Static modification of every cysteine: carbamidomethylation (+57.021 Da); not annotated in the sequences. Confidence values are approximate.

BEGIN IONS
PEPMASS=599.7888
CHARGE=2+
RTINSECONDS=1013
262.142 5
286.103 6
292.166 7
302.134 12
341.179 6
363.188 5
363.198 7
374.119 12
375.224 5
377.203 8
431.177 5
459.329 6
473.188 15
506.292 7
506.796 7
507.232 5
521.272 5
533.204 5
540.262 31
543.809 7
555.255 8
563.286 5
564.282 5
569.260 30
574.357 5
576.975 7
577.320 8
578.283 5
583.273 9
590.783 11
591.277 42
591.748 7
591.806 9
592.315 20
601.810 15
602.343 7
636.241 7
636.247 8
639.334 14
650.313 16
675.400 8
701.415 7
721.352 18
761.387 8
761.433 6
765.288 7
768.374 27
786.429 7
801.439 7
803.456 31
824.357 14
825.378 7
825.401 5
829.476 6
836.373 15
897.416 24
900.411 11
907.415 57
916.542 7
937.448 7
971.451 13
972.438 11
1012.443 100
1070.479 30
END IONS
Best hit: KYADASGMLDK
How sure: very strong
Elemental formula: C51H83N13O18S; Intensity explained: 28%; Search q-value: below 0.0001; Precursor neutral mass: 1197.563 Da
Labelled peaks: 262.142 [y2], 292.166 [b2], 363.198 [b3], 375.224 [y3], 563.286 [y5], 590.783 [precursor-H2O^2], 591.277 [precursor-NH3^2], 650.313 [y6], 721.352 [y7], 824.357 [b8], 836.373 [y8], 907.415 [y9], 937.448 [b9], 1070.479 [y10]

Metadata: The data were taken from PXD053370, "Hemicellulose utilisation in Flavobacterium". The sample is from Flavobacterium sp. F52. Conditions of this sample: material: whole cells; medium: minimal A medium with glucose. Digestion enzyme: trypsin. For these measurements the instrument was Orbitrap Fusion.